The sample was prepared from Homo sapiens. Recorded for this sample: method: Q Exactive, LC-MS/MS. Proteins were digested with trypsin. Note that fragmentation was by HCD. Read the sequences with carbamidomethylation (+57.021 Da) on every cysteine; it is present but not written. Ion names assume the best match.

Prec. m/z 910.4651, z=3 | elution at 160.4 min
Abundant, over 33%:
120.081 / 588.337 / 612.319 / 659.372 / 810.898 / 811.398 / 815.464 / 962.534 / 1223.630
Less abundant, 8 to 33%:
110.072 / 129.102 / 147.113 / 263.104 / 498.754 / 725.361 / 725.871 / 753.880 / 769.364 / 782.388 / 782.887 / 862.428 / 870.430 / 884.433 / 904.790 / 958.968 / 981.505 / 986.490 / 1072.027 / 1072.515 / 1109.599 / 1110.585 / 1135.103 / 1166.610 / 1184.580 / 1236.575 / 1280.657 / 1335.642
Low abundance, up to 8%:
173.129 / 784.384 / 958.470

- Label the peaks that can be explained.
  110.072,immonium H
120.081,immonium F
129.102,y1-H2O
147.113,y1
263.104,b2
498.754,b9^2
588.337,y6
612.319,b11^2
659.372,y7
725.361,b13^2
753.880,y15^2
769.364,b7
782.388,b14^2
782.887,b14^2 13C
810.898,b15^2
811.398,b15^2 13C
815.464,y9
884.433,b16^2
904.790,prec-NH3^3
962.534,y10
1109.599,b10
1166.610,y12
1223.630,b11
1280.657,y13

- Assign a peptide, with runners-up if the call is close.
  FDAQGHLRAINPENGFFGVAPGTSVK
How sure: firm

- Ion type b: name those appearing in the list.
  b2, b7, b9, b10, b11, b13, b14, b15 and b16.

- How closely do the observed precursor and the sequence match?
  Calculated m/z 910.4647 implies an error of +0.5 ppm.

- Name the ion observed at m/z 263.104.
  m/z 263.104 is labelled b2, which refers to the first 2 residues (FD), charge 1+.

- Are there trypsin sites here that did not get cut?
  1 (after R8).